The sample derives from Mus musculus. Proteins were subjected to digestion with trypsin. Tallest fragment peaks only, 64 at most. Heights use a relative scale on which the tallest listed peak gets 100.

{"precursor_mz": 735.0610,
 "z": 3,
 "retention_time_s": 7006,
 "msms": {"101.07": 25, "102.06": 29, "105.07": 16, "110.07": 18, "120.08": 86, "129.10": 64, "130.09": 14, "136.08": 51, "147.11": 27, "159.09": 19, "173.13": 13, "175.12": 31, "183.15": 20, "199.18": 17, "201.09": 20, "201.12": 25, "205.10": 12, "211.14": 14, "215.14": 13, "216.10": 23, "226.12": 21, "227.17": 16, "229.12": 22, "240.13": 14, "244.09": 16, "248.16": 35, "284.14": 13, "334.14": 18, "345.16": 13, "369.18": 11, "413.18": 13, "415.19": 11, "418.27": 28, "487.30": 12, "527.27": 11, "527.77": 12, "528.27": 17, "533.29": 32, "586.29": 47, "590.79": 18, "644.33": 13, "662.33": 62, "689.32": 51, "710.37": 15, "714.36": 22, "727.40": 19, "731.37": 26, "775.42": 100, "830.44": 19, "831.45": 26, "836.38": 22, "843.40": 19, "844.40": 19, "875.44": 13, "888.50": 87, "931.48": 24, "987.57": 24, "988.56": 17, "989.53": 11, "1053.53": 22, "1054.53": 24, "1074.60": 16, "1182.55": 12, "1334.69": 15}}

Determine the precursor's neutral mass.
Using (m/z − 1.00728) × 3, the mass is 2202.161 Da.

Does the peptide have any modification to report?
Negative.

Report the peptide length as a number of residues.
20 residues long.

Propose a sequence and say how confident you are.
QKELLDIDSSSVILEDGITK
Match confidence: 0.99

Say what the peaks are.
y7+ = 775.42 | y8+ = 888.50 | b2-H2O++ = 120.08 | y1-H2O+ = 129.10 | y6+ = 662.33 | y2+ = 248.16 | y5+ = 533.29 | imm. E = 102.06 | y4+ = 418.27 | y1+ = 147.11 | y4-NH3++ = 201.12 | a1+ = 101.07 | y9+ = 987.57 | b6+ = 727.40 | y10+ = 1074.60 | b6-NH3+ = 710.37 | y1-NH3+ = 130.09 | b2-NH3+ = 240.13 | y6-H2O+ = 644.33 | b3-NH3+ = 369.18
Apparently also in the isolation window: AEVC(+57.02)PWEFEPLEQPNAER (3+, m/z 734.34): y1+ = 175.12 | b2+ = 201.09 | y5+ = 586.29 | y6+ = 714.36 | y7+ = 843.40 | y9+ = 1053.53